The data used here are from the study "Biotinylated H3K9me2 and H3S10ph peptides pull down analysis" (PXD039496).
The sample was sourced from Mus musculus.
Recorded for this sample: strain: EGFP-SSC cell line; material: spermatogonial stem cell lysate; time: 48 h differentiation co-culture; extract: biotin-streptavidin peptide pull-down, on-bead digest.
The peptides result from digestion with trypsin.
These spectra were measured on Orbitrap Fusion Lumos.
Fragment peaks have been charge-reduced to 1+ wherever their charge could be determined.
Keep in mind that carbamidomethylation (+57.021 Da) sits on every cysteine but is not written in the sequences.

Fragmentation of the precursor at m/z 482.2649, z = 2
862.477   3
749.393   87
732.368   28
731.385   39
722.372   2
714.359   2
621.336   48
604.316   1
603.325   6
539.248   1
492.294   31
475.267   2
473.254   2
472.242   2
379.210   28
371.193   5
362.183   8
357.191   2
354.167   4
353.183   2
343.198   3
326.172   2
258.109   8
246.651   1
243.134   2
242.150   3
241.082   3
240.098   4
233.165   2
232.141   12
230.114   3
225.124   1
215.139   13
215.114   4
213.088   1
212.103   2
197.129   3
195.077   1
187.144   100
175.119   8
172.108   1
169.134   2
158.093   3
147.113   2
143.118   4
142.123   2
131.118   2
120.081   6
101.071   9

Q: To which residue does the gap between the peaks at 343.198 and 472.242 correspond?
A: Here the gap is 129.044, a match for glutamate (E) with its residue mass of 129.043.

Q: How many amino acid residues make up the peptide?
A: The peptide has 8 residues.

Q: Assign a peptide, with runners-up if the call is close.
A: TLQEIFGR
Confidence in the match: confident

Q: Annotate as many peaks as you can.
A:
y1 +R	175.119
y2 +G	232.141
y3 +F	379.210
y4 +I	492.294
y4^2	246.651
y5 +E	621.336
y6 +Q	749.393
y7 +L	862.477
b2 +TL	215.139
b3 +Q	343.198
b4 +E	472.242
y1-NH3	158.093
y2-NH3	215.114
y3-NH3	362.183
y4-NH3	475.267
y5-H2O	603.325
y5-NH3	604.316
y6-H2O	731.385
y6-NH3	732.368
b2-H2O	197.129
b3-NH3	326.172
a2	187.144
int EI-H2O	225.124
int QE-CO	230.114
int QE-H2O	240.098
int LQ	242.150
int EI	243.134
int QE	258.109
int LQE-H2O	353.183
int LQE	371.193
immonium Q	101.071
immonium F	120.081

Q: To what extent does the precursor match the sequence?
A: Theory gives m/z 482.2665; the error is then -3.4 ppm.

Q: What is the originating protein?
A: RNA-binding motif protein, Y chromosome, family 9 (Rbmyf9, Q60990), residues 23 to 30; the same sequence is also encoded elsewhere (other genes: 5).